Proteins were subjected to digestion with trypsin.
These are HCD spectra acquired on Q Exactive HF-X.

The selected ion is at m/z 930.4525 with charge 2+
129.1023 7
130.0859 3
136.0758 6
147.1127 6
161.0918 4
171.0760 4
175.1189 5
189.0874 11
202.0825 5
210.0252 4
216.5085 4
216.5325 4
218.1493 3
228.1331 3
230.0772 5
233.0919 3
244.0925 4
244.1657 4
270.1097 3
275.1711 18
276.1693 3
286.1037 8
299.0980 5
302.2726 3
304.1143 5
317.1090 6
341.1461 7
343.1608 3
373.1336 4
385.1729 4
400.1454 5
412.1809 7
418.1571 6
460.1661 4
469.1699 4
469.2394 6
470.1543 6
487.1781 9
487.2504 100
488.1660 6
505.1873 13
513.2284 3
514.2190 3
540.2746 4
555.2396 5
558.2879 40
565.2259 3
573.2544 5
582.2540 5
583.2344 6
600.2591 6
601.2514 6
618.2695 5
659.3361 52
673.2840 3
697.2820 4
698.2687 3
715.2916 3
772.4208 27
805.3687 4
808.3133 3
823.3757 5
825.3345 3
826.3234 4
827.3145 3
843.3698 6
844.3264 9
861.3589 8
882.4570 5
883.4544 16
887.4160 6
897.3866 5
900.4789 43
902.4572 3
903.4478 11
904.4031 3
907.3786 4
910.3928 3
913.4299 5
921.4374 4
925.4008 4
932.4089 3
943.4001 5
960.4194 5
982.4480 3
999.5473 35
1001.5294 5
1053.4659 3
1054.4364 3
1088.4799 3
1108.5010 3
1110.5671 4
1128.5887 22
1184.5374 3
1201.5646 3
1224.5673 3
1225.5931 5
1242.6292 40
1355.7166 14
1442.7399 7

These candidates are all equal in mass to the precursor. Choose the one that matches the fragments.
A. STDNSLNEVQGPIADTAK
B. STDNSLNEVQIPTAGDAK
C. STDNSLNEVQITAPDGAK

Answer: C (STDNSLNEVQITAPDGAK). Matched b and y fragment ions: 17 for A, 19 for B and 22 for C.

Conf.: 99%
Interpreted peaks: y1-H2O at 129.1023, y1-NH3 at 130.0859, y1 at 147.1127, a2 at 161.0918, b2-H2O at 171.0760, b2 at 189.0874, NS internal at 202.0825, y2 at 218.1493, LN internal at 228.1331, DN internal at 230.0772, NE internal at 244.0925, PDG internal at 270.1097, y3 at 275.1711, b3-H2O at 286.1037, DNS-H2O internal at 299.0980, b3 at 304.1143, DNS internal at 317.1090, APDG internal at 341.1461, NEV internal at 343.1608, TAPD internal at 385.1729, b4-H2O at 400.1454, b4 at 418.1571, y5-H2O at 469.2394, b5-H2O at 487.1781, y5 at 487.2504, b5-NH3 at 488.1660, b5 at 505.1873, y6-H2O at 540.2746, y6 at 558.2879, b6-H2O at 600.2591, b6-NH3 at 601.2514, b6 at 618.2695, y7 at 659.3361, b7-NH3 at 715.2916, y8 at 772.4208, b8-NH3 at 844.3264, b8 at 861.3589, y9-NH3 at 883.4544, y9 at 900.4789, b9-NH3 at 943.4001, b9 at 960.4194, y10 at 999.5473, b10 at 1088.4799, y11 at 1128.5887, b11-NH3 at 1184.5374, b11 at 1201.5646, y12-NH3 at 1225.5931, y12 at 1242.6292, y13 at 1355.7166, y14 at 1442.7399